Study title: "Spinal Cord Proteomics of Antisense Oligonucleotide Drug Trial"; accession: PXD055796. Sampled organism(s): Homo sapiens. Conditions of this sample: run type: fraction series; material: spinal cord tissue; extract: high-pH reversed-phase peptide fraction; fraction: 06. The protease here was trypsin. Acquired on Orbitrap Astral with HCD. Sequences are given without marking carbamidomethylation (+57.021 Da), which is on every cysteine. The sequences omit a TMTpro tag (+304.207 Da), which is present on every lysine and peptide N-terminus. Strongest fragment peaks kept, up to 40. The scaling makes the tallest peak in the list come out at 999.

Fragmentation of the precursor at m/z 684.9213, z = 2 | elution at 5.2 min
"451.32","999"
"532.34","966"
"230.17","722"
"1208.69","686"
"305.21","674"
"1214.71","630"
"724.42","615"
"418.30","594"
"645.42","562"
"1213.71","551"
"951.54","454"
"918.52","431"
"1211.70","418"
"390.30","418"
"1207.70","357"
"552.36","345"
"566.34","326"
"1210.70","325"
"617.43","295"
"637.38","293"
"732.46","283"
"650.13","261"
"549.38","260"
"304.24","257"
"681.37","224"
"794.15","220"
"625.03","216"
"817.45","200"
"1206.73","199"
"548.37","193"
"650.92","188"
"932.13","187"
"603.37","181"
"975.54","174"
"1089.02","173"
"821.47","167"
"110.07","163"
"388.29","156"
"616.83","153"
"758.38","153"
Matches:
1. LNISADK 0.99
PTMs: only the fixed ones | Molecular formula: C48[13C]14H107N11[15N]4O18 | Mass error: +0.8 ppm | Intensity explained: 47% | Cleavages seen: 6 of 6 | Organism: Homo sapiens
Fragment assignments:
"451.32","999" = y1
"532.34","966" = b2
"230.17","722" = unknown
"1208.69","686" = unknown
"305.21","674" = tag ion
"1214.71","630" = unknown
"724.42","615" = y4
"418.30","594" = b1
"645.42","562" = b3
"1213.71","551" = unknown
"951.54","454" = y6
"918.52","431" = b6
"1211.70","418" = unknown
"390.30","418" = a1
"1207.70","357" = unknown
"552.36","345" = unknown
"566.34","326" = y2
"1210.70","325" = unknown
"617.43","295" = a3
"637.38","293" = y3
"732.46","283" = b4
"650.13","261" = unknown
"549.38","260" = unknown
"304.24","257" = unknown
"681.37","224" = unknown
"794.15","220" = unknown
"625.03","216" = unknown
"817.45","200" = unknown
"1206.73","199" = unknown
"548.37","193" = unknown
"650.92","188" = unknown
"932.13","187" = unknown
"603.37","181" = unknown
"975.54","174" = unknown
"1089.02","173" = unknown
"821.47","167" = unknown
"110.07","163" = unknown
"388.29","156" = unknown
"616.83","153" = unknown
"758.38","153" = unknown